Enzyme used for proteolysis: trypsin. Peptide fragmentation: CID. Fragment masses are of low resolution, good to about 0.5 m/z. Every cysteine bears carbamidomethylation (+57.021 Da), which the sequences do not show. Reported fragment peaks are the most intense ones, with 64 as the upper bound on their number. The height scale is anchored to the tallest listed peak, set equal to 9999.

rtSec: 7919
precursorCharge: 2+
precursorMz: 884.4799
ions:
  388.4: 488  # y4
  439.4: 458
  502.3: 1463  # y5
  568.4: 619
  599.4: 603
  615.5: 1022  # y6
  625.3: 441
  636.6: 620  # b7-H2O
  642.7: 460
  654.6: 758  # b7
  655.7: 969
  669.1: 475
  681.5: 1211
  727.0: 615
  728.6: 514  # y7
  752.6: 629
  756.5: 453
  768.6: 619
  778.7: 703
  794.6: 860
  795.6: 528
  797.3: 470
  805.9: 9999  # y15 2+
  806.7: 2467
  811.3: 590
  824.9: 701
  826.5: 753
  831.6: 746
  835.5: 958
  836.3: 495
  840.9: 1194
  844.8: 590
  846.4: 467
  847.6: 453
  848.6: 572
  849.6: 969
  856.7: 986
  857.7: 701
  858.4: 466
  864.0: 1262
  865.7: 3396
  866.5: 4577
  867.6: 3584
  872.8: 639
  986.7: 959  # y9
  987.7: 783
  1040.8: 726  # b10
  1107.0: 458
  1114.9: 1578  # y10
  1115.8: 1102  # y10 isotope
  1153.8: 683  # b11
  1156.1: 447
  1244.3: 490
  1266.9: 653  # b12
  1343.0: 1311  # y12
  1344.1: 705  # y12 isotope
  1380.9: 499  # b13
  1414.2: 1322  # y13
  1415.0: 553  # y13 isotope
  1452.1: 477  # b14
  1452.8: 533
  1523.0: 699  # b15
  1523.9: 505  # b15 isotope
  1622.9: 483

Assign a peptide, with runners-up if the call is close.
#1 ASPVADIQEEILNAAVK: 99%

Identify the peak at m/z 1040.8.
The peak at m/z 1040.8 comes from b10, that is, the first 10 residues (ASPVADIQEE), charge 1+.

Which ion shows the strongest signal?
The peak at m/z 805.9 comes from y15 2+, that is, the last 15 residues (PVADIQEEILNAAVK), charge 2+.

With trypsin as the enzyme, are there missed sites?
There are none.